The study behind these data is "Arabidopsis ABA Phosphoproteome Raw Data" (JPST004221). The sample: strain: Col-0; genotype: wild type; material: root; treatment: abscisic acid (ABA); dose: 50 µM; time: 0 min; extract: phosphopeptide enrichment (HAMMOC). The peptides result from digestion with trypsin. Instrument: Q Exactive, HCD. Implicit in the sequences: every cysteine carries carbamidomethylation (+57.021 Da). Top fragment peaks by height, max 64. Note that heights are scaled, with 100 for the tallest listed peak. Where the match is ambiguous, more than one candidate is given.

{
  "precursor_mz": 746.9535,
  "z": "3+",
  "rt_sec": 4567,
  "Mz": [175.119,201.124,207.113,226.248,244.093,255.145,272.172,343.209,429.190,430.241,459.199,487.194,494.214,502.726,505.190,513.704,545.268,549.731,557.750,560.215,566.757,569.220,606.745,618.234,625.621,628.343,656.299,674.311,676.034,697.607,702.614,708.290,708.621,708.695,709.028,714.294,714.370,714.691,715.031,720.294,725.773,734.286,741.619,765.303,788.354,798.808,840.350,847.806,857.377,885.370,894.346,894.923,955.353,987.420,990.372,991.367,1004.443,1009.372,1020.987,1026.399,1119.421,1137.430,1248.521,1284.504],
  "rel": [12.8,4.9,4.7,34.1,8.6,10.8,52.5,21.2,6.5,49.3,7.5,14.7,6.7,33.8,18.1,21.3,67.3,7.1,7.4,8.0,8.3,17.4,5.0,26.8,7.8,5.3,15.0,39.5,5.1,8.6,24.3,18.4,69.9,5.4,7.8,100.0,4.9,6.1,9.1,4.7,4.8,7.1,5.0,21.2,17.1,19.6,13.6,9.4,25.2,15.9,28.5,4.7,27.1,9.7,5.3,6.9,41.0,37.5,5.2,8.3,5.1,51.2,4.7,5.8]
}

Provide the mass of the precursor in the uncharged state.
Take the m/z, subtract 1.00728, multiply what remains by 3, and you get 2237.839 Da.

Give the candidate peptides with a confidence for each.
{"FSDHMFEDQFS(ph)NEDSAPR": "99%"}

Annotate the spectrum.
714.294 = parent-H3PO4+++; 545.268 = y(5)+; 272.172 = y(2)+; 1137.430 = b(9)+; 430.241 = y(4)+; 1004.443 = y(9)-H3PO4+; 674.311 = y(6)+; 1009.372 = b(8)+; 502.726 = y(9)-H3PO4++; 894.346 = b(7)+; 955.353 = y(8)+; 618.234 = b(5)+; 857.377 = y(8)-H3PO4+; 343.209 = y(3)+; 765.303 = b(6)+; 798.808 = b(13)-H3PO4++; 505.190 = b(8)++; 569.220 = b(9)++; 788.354 = y(7)+; 656.299 = y(6)-H2O+; 487.194 = b(4)+; 175.119 = y(1)+; 255.145 = y(2)-NH3+; 244.093 = internal DQ; 566.757 = y(10)-H3PO4++; 560.215 = b(9)-H2O++; 459.199 = a(4)+; 734.286 = b(12)-H3PO4++; 991.367 = b(8)-H2O+; 429.190 = y(8)-H3PO4++; 1284.504 = b(10)+; 1119.421 = b(9)-H2O+; 207.113 = a(2)+

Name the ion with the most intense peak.
What appears at m/z 714.294 is parent-H3PO4+++, namely the whole peptide after loss of phosphoric acid.

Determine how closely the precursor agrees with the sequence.
The deviation from the calculated m/z of 746.9527 is +1.1 ppm.